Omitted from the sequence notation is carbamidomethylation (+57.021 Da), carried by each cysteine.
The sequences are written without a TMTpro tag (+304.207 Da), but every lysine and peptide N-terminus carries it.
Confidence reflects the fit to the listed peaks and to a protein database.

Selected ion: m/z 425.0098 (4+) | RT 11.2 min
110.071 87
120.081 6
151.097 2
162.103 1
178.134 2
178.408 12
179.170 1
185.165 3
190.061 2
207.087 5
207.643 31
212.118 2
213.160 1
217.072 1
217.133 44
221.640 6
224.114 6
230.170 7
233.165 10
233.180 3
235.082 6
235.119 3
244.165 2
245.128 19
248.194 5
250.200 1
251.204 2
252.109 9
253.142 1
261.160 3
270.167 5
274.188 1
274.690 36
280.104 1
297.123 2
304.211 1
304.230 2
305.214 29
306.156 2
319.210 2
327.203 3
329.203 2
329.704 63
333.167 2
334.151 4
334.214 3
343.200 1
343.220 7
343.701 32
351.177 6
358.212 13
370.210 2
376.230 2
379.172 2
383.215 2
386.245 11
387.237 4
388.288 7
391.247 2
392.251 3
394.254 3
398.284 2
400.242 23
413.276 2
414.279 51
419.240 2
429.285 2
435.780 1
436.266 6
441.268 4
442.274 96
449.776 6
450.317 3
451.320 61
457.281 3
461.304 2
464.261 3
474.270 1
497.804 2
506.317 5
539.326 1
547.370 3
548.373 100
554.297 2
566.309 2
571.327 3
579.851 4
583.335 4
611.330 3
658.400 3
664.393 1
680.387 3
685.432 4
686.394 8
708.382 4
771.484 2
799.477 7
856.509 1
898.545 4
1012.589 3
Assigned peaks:
ion	m/z
imm H	110.071
imm F	120.081
IV-CO internal	185.165
IV internal	213.160
PF-CO internal	217.133
b1++	221.640
NH-CO internal	224.114
HP internal	235.119
PF internal	245.128
NH internal	252.109
b2-H2O++	261.160
b2++	270.167
y2++	274.690
cleaved tag	305.214
IVN internal	327.203
y3++	343.220
b3++	343.701
VNH internal	351.177
PFI internal	358.212
b4++	400.242
a1+	414.279
b1+	442.274
b5++	449.776
y1+	451.320
PFIV internal	457.281
IVNH internal	464.261
FIVN internal	474.270
y6-NH3++	497.804
y6++	506.317
b2+	539.326
y2+	548.373
PFIVN internal	571.327
y7++	579.851
a3+	658.400
y3+	685.432
b3+	686.394
PFIVNH internal	708.382
a4+	771.484
b4+	799.477
b5+	898.545
b6+	1012.589
Peptide call: HPFIVNHPK - 99%
Modified residues: only the fixed ones | Formula: C68[13C]14H127N17[15N]4O17 | Theoretical neutral mass: 1696.0070 Da | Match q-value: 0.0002 | Precursor neutral mass: 1696.010 Da | Order not fixed by the main ion series: none

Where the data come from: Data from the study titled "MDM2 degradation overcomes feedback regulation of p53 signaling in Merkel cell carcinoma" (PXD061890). The sample is from Homo sapiens. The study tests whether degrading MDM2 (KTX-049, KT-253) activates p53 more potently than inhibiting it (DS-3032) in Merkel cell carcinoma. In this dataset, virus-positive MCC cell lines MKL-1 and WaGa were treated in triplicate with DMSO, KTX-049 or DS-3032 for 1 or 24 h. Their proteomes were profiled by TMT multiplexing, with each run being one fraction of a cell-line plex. Cells lysed in 8 M urea/EPPS, reduced (TCEP), alkylated (iodoacetamide), methanol-chloroform precipitated, trypsin digested, TMT labelled and fractionated; analysed on Orbitrap Fusion Lumos. Protease: trypsin. These are HCD spectra acquired on Orbitrap Fusion Lumos.